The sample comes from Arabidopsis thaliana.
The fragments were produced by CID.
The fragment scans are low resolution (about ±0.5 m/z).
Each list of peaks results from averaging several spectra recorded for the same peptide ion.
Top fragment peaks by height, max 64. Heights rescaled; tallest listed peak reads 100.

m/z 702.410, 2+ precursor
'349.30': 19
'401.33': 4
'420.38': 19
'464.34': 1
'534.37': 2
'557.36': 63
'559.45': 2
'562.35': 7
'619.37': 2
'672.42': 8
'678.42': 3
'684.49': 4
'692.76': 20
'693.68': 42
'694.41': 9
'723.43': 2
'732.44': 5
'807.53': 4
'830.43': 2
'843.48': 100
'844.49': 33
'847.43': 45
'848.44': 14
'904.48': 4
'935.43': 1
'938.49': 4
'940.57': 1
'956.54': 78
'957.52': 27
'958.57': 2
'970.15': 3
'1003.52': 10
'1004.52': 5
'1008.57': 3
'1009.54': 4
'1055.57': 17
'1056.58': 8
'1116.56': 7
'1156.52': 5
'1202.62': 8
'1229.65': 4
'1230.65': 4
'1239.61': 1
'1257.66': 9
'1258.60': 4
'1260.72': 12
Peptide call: (+144.10)-GFVLGNDGVLLR (99%)
Modified residues: an iTRAQ 4-plex tag on the N-terminus; Share of listed intensity explained: 84%; Backbone bonds with an ion: 10 of 11; Taxon: Arabidopsis thaliana; Order not fixed by the main ion series: G5-N6
Fragment ions:
- b2+, 349.30
- y3+, 401.33
- a3+, 420.38
- y5+, 557.36
- y6+, 672.42
- precursor-H2O++, 693.68
- b6+, 732.44
- b7-NH3+, 830.43
- y8+, 843.48
- y8+ iso1, 844.49
- b7+, 847.43
- b7+ iso1, 848.44
- b8+, 904.48
- y9-H2O+, 938.49
- y9+, 956.54
- y9+ iso1, 957.52
- b9+, 1003.52
- b9+ iso1, 1004.52
- y10+, 1055.57
- y10+ iso1, 1056.58
- b10+, 1116.56
- y11+, 1202.62
- b11+, 1229.65
- b11+ iso1, 1230.65